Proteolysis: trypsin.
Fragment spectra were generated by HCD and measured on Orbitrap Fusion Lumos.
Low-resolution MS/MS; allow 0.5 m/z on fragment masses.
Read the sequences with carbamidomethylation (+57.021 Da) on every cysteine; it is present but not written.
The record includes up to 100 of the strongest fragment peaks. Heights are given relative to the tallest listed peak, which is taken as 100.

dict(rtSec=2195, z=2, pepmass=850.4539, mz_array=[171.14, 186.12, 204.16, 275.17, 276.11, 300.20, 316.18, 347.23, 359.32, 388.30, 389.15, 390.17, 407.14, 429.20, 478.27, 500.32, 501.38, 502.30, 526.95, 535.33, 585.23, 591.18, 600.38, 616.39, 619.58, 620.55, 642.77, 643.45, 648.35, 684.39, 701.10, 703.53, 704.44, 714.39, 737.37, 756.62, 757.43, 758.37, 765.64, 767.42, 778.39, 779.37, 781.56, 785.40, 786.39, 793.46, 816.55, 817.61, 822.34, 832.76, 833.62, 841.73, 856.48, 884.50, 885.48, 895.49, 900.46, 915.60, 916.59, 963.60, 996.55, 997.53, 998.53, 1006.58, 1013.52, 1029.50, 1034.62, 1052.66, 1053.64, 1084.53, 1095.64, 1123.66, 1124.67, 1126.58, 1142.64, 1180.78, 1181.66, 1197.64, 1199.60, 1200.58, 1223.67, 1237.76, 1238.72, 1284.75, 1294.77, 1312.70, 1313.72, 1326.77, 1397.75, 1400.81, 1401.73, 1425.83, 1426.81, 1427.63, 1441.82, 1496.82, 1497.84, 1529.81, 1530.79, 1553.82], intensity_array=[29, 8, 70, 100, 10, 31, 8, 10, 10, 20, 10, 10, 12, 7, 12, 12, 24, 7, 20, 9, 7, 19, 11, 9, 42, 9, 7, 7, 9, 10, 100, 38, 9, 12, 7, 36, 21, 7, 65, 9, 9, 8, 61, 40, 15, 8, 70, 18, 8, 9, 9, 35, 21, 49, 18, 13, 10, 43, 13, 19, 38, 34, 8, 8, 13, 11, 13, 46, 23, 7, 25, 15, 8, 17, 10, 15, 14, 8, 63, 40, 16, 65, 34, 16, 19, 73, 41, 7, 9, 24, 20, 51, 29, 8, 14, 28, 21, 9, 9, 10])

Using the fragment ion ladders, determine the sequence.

From precursor m/z 850.4539 and charge 2+, the neutral mass comes to 1698.893 Da.

y ions, from the C-terminus, starting at water plus a proton (19.018):
y2 204.16: +185.14 = a mass that would fit A + N, or G + K/Q
y3 275.17: +71.01 = A
y4 388.30: +113.13 = L/I
y5 501.38: +113.08 = L/I
y6 616.39: +115.01 = D
y7 703.53: +87.14 = S
y8 816.55: +113.02 = L/I
y9 915.60: +99.05 = V
y10 1052.66: +137.06 = H
y11 1123.66: +71.00 = A
y12 1180.78: +57.12 = G
y13 1237.76: +56.98 = G
y14 1400.81: +163.05 = Y
y15 1529.81: +129.00 = E
Delta (MH+ - last y): 170.09 = a mass that would fit A + V, or G + L/I

b ions read from the N-terminal end; the starting point is a proton (1.007):
b2 171.14: +170.13 = a mass that would fit A + V, or G + L/I
b3 300.20: +129.06 = E
b(n) 648.35: +348.15 = residues left unassigned
b(n) 785.40: +137.05 = H
b(n) 884.50: +99.10 = V
b(n) 1084.53: +200.03 = a mass that would fit A + E, or L/I + S, or T + V
b(n) 1199.60: +115.07 = D
b(n) 1312.70: +113.10 = L/I
b(n) 1425.83: +113.13 = L/I
b(n) 1496.82: +70.99 = A
b(n) 1553.82: +57.00 = G
Last b ion to whole peptide (MH+, less water): 128.07 = K/Q

Partial sequence: [170.13 Da]EYGGAHVLSDLLAG(K/Q). Each L may be isoleucine.

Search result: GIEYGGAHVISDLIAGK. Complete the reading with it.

GI accounts for the 170.13 gap (calc. 170.106).
Calculated mass 1698.894 Da; observed 1698.893 Da.

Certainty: 99%
Matched peaks: 171.14: b2, 204.16: y2, 275.17: y3, 300.20: b3, 388.30: y4, 501.38: y5, 526.95: y10(2+), 616.39: y6, 619.58: y13(2+), 648.35: b7, 701.10: y14(2+), 703.53: y7, 704.44: y7+i, 765.64: y15(2+), 767.42: b8-H2O, 785.40: b8, 786.39: b8+i, 816.55: y8, 817.61: y8+i, 841.73: p-H2O(2+), 856.48: a9, 884.50: b9, 885.48: b9+i, 915.60: y9, 916.59: y9+i, 1034.62: y10-H2O, 1052.66: y10, 1053.64: y10+i, 1084.53: b11, 1123.66: y11, 1124.67: y11+i, 1180.78: y12, 1181.66: y12+i, 1199.60: b12, 1200.58: b12+i, 1237.76: y13, 1238.72: y13+i, 1284.75: a13, 1294.77: b13-H2O, 1312.70: b13, 1313.72: b13+i, 1397.75: a14, 1400.81: y14, 1401.73: y14+i, 1425.83: b14, 1426.81: b14+i, 1496.82: b15, 1497.84: b15+i, 1529.81: y15, 1530.79: y15+i, 1553.82: b16